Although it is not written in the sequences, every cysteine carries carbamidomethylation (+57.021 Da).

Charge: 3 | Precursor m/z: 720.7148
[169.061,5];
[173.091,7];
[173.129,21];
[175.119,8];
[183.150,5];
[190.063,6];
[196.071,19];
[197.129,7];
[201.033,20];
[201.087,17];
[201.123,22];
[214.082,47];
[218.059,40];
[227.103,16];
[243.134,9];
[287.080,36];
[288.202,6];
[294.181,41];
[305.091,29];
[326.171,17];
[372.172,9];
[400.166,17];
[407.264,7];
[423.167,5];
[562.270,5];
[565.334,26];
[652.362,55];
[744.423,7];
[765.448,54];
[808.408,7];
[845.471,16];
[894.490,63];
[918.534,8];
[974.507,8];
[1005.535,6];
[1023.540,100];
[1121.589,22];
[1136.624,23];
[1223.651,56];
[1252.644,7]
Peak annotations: {"y1+": 175.119, "y2+": 288.202, "y6+": 744.423, "y7+": 845.471, "y8+": 974.507, "y9+": 1121.589, "b2+": 201.087, "a2+": 173.091}
Suggested sequence: AELGVPEVLMFETEDLVLR 90%
Elemental formula: C97H158N22O31S | Calculated monoisotopic mass: 2159.1184 Da | Precursor error: +1.9 ppm | Backbone bonds with an ion: 7 of 18 | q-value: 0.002 | Organism: Mus musculus | Order not shown by the fragments: A1-E2, L3-M10, E14-V17

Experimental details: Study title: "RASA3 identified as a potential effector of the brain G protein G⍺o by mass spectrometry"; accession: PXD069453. The material is from Mus musculus. Sample conditions: material: whole brain lysate immunoprecipitate; treatment: anti-Gαo IP, GTPγS; dose: 100 µM nucleotide; extract: gel plug in-gel tryptic digest. Digestion: trypsin. The measurements were made on Q Exactive Plus.